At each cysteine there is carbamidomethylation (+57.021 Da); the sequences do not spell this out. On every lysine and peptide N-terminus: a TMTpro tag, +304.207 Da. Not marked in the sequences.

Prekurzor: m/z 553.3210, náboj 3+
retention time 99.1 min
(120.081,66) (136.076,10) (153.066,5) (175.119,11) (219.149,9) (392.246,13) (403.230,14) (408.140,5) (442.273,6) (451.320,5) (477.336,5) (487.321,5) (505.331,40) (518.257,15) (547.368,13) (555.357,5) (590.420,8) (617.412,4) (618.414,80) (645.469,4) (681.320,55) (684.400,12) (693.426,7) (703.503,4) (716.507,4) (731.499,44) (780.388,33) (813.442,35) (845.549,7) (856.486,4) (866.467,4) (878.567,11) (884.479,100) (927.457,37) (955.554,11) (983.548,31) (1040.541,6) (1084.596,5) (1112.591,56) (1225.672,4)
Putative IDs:
- SLLIFVYDEVR	99%
Molecular formula: C72[13C]7H125N15[15N]2O21
Calculated monoisotopic mass: 1656.9411 Da
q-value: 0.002
Protein's organism: Rattus norvegicus
Neutral mass: 1656.941 Da
Peak assignments: [(120.08, "imm F"), (136.08, "imm Y"), (175.12, "y1"), (392.25, "b1"), (403.23, "y3"), (408.14, "internal YDE"), (477.34, "a2"), (487.32, "b2-H2O"), (505.33, "b2"), (518.26, "y4"), (590.42, "a3"), (618.41, "b3"), (681.32, "y5"), (703.50, "a4"), (731.50, "b4"), (780.39, "y6"), (878.57, "b5"), (927.46, "y7"), (1040.54, "y8")]

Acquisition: Material from Rattus norvegicus was analysed. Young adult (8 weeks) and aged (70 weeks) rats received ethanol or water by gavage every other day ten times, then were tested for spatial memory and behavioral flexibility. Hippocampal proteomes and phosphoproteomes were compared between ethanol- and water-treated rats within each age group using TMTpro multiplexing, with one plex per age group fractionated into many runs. The sample was digested using trypsin. Source instrument: Q Exactive HF.